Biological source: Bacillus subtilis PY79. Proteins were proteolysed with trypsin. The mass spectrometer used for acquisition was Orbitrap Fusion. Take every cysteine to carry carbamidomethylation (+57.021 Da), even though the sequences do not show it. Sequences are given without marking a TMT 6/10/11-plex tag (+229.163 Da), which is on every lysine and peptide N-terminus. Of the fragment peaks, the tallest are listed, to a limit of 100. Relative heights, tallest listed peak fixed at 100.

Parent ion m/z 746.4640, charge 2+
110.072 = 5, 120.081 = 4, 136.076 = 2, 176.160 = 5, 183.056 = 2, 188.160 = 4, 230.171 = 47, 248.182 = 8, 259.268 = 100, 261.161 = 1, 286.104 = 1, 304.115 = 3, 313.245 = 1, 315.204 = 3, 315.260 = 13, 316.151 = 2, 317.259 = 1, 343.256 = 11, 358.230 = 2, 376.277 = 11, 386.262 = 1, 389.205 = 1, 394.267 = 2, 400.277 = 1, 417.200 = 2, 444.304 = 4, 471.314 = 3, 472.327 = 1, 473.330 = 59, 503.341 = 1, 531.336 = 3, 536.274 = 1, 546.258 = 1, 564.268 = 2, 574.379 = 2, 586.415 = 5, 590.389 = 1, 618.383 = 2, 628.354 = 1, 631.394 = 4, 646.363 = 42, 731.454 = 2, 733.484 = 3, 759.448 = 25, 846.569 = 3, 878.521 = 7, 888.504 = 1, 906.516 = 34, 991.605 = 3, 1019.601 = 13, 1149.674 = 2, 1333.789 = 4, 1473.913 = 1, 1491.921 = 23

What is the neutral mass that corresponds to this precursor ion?
1490.913 Da, calculated as (m/z − 1.00728) × 2.

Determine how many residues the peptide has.
9 residues.

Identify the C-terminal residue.
Lysine, written K.

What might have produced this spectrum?
ITSDIFIPK
Estimated probability: 99%
Could also be: nothing close

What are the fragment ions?
376.277 = y1, 473.330 = y2, 586.415 = y3, 733.484 = y4, 846.569 = y5, 1149.674 = y8, 343.256 = b1, 444.304 = b2, 531.336 = b3, 646.363 = b4, 759.448 = b5, 906.516 = b6, 1019.601 = b7, 628.354 = b4-H2O, 888.504 = b6-H2O, 315.260 = a1, 503.341 = a3, 731.454 = a5, 878.521 = a6, 991.605 = a7, 1491.921 = precursor, 261.161 = internal IF, 286.104 = internal TSD-H2O, 304.115 = internal TSD, 316.151 = internal SDI, 417.200 = internal TSDI, 120.081 = immonium F, 230.171 = cleaved tag

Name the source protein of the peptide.
Ribonuclease R (rnr, O32231), residues 160 to 168.